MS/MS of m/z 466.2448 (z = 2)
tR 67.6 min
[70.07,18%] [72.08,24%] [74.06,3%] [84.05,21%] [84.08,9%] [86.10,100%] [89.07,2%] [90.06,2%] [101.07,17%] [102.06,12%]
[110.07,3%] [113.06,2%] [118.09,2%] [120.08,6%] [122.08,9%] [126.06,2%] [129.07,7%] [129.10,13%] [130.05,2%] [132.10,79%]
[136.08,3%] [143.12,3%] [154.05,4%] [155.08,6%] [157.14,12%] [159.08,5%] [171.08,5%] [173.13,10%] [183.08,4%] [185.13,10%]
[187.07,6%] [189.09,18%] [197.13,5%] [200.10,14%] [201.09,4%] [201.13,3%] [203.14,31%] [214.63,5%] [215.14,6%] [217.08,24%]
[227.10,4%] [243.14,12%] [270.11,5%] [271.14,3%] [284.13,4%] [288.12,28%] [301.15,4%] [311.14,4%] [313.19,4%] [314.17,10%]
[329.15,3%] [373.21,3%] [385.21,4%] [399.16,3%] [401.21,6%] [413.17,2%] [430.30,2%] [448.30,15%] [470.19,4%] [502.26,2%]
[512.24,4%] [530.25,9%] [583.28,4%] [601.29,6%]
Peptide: SEALEAQAL
Match probability: 99%
PTMs: none
Calculated monoisotopic mass: 930.4658 Da
Mass error: +9.9 ppm
Intensity explained: 68%
Backbone bonds with an ion: 7 of 8
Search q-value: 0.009
From protein: Cyclin-O (CCNO, P22674)
Location: 253-261
Measured neutral mass: 930.475 Da
Stretches of unproven order: S1-E2
Peak identities:
[70.07,18%] [?] [72.08,24%] [?] [74.06,3%] [?] [84.05,21%] [imm. E-18] [84.08,9%] [?] [86.10,100%] [imm. L/I] [89.07,2%] [?] [90.06,2%] [?] [101.07,17%] [imm. Q] [102.06,12%] [imm. E]
[110.07,3%] [?] [113.06,2%] [?] [118.09,2%] [?] [120.08,6%] [?] [122.08,9%] [?] [126.06,2%] [?] [129.07,7%] [?] [129.10,13%] [?] [130.05,2%] [?] [132.10,79%] [y1]
[136.08,3%] [?] [143.12,3%] [?] [154.05,4%] [?] [155.08,6%] [?] [157.14,12%] [?] [159.08,5%] [?] [171.08,5%] [?] [173.13,10%] [?] [183.08,4%] [int EA-18] [185.13,10%] [y2-18]
[187.07,6%] [?] [189.09,18%] [a2] [197.13,5%] [?] [200.10,14%] [int AQ] [201.09,4%] [int EA] [201.13,3%] [?] [203.14,31%] [y2] [214.63,5%] [?] [215.14,6%] [int LE-28] [217.08,24%] [b2]
[227.10,4%] [?] [243.14,12%] [int LE] [270.11,5%] [b3-18] [271.14,3%] [int AQA] [284.13,4%] [?] [288.12,28%] [b3] [301.15,4%] [?] [311.14,4%] [int EAQ-18] [313.19,4%] [y3-18] [314.17,10%] [y3-17]
[329.15,3%] [int EAQ] [373.21,3%] [a4] [385.21,4%] [y4-17] [399.16,3%] [?] [401.21,6%] [b4] [413.17,2%] [?] [430.30,2%] [?] [448.30,15%] [?] [470.19,4%] [?] [502.26,2%] [a5]
[512.24,4%] [b5-18] [530.25,9%] [b5] [583.28,4%] [b6-18] [601.29,6%] [b6]

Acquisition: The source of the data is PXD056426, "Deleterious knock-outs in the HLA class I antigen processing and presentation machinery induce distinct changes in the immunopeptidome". Origin (species): Homo sapiens. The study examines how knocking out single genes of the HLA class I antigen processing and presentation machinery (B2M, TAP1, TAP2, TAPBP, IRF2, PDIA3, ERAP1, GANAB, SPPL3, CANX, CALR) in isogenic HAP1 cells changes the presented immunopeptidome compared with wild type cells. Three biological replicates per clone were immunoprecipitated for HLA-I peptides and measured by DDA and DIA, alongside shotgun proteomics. Recorded for this sample: strain: HAP1; material: cultured cells; extract: HLA class I immunopeptides (W6/32 immunoprecipitation). Note that the peptides were measured with no protease digestion. Instrument used: Q Exactive HF. Fragmentation used: HCD.